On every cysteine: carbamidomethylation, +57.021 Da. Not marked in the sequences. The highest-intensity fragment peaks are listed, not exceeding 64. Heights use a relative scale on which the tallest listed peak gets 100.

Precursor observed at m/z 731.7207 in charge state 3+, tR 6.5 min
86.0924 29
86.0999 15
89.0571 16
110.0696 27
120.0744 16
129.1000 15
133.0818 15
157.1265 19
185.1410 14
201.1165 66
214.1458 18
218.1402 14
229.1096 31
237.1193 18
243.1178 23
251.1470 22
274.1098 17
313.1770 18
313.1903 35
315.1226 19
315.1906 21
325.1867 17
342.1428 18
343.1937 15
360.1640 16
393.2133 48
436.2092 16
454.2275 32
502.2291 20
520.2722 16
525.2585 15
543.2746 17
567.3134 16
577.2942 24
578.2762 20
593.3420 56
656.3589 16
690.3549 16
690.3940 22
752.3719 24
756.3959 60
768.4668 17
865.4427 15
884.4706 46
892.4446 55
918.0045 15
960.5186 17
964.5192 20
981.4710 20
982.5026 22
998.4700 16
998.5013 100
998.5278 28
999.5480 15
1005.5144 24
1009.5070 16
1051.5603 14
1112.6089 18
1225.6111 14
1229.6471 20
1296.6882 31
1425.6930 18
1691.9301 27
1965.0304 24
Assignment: DIMAAIHVLSHISDIGSNTAK
Est. probability: 0.95
Molecular formula: C94H157N27O31S
Precursor mass error: +6.5 ppm
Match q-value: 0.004
Labelled peaks:
110.0696 → Imm-H
342.1428 → b3-H2O
360.1640 → b3
502.2291 → b5
520.2722 → y5
577.2942 → y6
752.3719 → b7
892.4446 → y9
964.5192 → b9
1005.5144 → y10
1051.5603 → b10
1691.9301 → y16
1965.0304 → y19

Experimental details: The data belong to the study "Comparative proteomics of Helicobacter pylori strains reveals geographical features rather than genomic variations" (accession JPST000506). Sample details: organism: Helicobacter pylori. Proteins were subjected to digestion with trypsin.